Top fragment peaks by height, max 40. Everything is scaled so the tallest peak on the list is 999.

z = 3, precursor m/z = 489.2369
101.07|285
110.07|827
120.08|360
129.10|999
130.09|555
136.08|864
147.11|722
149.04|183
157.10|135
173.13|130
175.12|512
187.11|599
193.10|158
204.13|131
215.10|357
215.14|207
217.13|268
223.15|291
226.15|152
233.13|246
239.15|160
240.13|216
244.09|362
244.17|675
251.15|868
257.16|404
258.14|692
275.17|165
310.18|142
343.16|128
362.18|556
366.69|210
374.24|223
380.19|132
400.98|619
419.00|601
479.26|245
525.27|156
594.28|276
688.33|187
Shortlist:
1. HLEVDSPYNTYK 99%
Formula: C66H96N16O22
Intensity explained: 53%
Protein: Endolytic murein transglycosylase (mltG, A0A0B6AYW2)
Organism: Priestia megaterium
Order not shown by the fragments: H1-L2, S6-P7, N9-T10
Marked peaks:
y1 +K	147.11
y2 +Y	310.18
y4 +NT	525.27
y5 +Y	688.33
b2 +HL	251.15
b3 +E	380.19
b4 +V	479.26
b4 2+	240.13
b5 +D	594.28
y1-H2O	129.10
y1-NH3	130.09
b3-H2O	362.18
a2	223.15
int VD-CO	187.11
int VD	215.10
immonium H	110.07
immonium Y	136.08

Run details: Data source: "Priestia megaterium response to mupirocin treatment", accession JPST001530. The analysed material came from Priestia megaterium NBRC 15308 = ATCC 14581. Conditions of this sample: strain: NBRC 15308 (ATCC 14581). The enzyme used for digestion was trypsin. Tandem mass spectra were obtained on Q Exactive.